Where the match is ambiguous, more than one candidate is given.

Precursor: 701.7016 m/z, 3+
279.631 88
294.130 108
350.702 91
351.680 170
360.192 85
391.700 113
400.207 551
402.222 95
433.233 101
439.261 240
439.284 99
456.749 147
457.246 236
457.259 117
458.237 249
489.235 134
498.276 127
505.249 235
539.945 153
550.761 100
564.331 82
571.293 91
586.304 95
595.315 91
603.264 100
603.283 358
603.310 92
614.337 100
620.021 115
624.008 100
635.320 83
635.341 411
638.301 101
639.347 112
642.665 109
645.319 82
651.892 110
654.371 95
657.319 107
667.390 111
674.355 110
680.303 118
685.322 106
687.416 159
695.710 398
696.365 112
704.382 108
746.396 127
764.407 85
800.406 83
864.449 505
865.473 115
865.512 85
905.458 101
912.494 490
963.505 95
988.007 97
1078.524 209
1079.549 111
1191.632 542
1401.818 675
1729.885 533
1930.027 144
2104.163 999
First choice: (+57.02)-STKDNVPLIDVTQHGFFK
Chance of being right: 45%
Alternative assignments: STK(+57.02)DNVPLIDVTQHGFFK, probability 25%
These differ only in where the modification sits.
Marked peaks (best match):
- y4, 498.276
- y5, 635.320
- y7, 864.449
- y8, 963.505
- y9, 1078.524
- y10, 1191.632
- y15, 1729.885
- y15++, 865.473
- b4, 489.235
- b5, 603.283
- b6++, 351.680
- b7++, 400.207
- b8, 912.494
- b8++, 456.749
- b16++, 905.458
- b6-NH3, 685.322
- precursor-H2O+++, 695.710
- int(PLID), 439.261
- int(KDNV), 457.246

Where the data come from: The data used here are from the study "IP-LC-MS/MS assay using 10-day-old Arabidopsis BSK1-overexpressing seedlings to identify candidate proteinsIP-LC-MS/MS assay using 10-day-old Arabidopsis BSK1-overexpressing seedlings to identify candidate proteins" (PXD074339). Species of origin: Arabidopsis thaliana. Seedling proteins extracted in sucrose/Tris buffer, anti-GFP magnetic bead immunoprecipitation, DTT reduction, iodoacetamide alkylation, trypsin digestion; Easy-nLC 1200 coupled to timsTOF Pro LC-MS/MS. Recorded for this sample: material: seedlings; time: 10 days; extract: anti-GFP immunoprecipitation. Digestion protease: trypsin. Acquisition details: instrument timsTOF Pro, fragmentation CID.